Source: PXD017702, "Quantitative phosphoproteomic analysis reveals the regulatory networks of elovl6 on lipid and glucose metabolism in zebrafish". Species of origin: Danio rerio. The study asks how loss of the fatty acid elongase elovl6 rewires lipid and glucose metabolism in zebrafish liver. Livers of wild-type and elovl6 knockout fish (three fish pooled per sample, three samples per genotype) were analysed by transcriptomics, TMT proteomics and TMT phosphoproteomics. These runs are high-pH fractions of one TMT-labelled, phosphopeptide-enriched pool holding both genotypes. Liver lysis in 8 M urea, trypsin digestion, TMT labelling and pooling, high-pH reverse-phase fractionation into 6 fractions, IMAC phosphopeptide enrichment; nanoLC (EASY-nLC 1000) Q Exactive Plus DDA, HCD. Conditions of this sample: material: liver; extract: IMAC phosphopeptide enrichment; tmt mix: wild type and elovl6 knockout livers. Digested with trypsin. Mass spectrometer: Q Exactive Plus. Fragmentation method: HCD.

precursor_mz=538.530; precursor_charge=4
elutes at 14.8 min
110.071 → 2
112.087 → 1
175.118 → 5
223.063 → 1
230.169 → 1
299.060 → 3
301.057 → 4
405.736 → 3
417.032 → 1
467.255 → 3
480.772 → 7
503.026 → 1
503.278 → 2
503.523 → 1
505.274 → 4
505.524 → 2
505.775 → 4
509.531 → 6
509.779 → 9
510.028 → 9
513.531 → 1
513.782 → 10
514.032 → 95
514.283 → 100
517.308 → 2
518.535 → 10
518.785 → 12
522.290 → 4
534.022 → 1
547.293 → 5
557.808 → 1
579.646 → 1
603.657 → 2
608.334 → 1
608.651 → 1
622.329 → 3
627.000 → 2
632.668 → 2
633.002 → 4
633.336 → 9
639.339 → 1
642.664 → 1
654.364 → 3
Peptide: [TMT6plex]-EK[TMT6plex]EDT[Phospho]AERHTVAAR
Estimated confidence: confident
Alternatives: nothing close
Chemical formula: C81[13C]8H150N25[15N]2O32P | Matched intensity: 70% | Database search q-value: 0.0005 | Species: Danio rerio | Precursor neutral mass: 2150.091 Da
Annotated peaks:
110.071 → imm. H
112.087 → imm. R-NH3
175.118 → y1+
230.169 → intact tag
405.736 → y7++
480.772 → b4++
505.775 → y9++
514.032 → precursor-H3PO4++++
514.283 → precursor-H3PO4++++ isotope
517.308 → y5+
522.290 → b5-H3PO4++
534.022 → precursor-H2O++++
547.293 → y10-H3PO4++
557.808 → b6-H3PO4++
622.329 → b7-H3PO4++
654.364 → y6+